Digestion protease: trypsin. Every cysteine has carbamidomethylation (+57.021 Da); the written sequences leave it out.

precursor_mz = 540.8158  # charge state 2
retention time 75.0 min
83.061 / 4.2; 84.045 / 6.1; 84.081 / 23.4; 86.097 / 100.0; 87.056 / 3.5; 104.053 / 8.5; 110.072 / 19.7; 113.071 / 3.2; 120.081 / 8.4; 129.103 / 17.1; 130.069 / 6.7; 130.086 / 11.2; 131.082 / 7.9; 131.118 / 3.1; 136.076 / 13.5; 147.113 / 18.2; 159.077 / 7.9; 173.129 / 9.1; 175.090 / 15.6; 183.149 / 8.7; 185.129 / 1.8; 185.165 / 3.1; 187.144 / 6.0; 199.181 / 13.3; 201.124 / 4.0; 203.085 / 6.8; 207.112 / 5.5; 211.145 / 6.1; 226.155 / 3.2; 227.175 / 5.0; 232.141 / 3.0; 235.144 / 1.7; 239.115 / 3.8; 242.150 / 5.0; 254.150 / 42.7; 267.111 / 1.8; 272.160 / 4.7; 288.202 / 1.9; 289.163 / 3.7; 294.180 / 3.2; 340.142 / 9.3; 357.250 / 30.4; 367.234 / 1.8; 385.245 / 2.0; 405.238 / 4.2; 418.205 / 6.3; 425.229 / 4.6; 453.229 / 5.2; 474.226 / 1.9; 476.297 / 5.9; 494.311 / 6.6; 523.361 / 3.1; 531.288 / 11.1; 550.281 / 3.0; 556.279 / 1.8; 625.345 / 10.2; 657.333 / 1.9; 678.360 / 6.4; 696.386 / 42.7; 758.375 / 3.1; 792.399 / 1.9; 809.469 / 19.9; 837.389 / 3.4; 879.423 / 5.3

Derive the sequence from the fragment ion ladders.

Neutral mass 1079.617 Da (precursor m/z 540.8158, 2+).

Beginning at water plus a proton (19.018), read the y ions from the C-terminus:
y1 147.113: +128.095 = K
y3 357.250: +210.137 = a mass that would fit L/I + P
y4 494.311: +137.061 = H
y5 625.345: +131.034 = M
y6 696.386: +71.041 = A
y7 809.469: +113.083 = L/I
Last y ion to whole peptide (MH+): 271.16 = a gap of unknown composition

b series from the N-terminal end, starting value H+ (1.007):
b2 159.077: +158.070 = a mass that would fit A + S, or G + T
b3 272.160: +113.083 = L/I
b4 385.245: +113.085 = L/I

Putting the steps together: [158.070]LLAMH[210.137]K. This is not a full sequence. Mass does not tell L from I, so L stands for either.

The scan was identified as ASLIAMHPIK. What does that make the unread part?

AS accounts for the 158.070 gap (calc. 158.069).
PI accounts for the 210.137 gap (calc. 210.137).
The whole peptide comes to 1079.616 Da, against 1079.617 measured.

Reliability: 99%
Labelled peaks: 86.097 imm L/I, 696.386 y6, 254.150 b3-H2O, 357.250 y3, 84.081 imm K-NH3, 809.469 y7, 110.072 imm H, 147.113 y1, 129.103 y1-H2O, 175.090 internal AM-CO, 199.181 internal LI-CO, 130.086 y1-NH3, 625.345 y5, 340.142 internal AMH, 173.129 internal SL-CO, 183.149 internal PI-CO, 104.053 imm M, 131.082 a2, 159.077 b2, 203.085 internal AM, 494.311 y4, 211.145 internal PI, 476.297 y4-H2O, 453.229 internal IAMH, 227.175 internal LI, 272.160 b3, 405.238 y7²⁺, 201.124 internal SL, 385.245 b4, 367.234 b4-H2O, 185.129 internal IA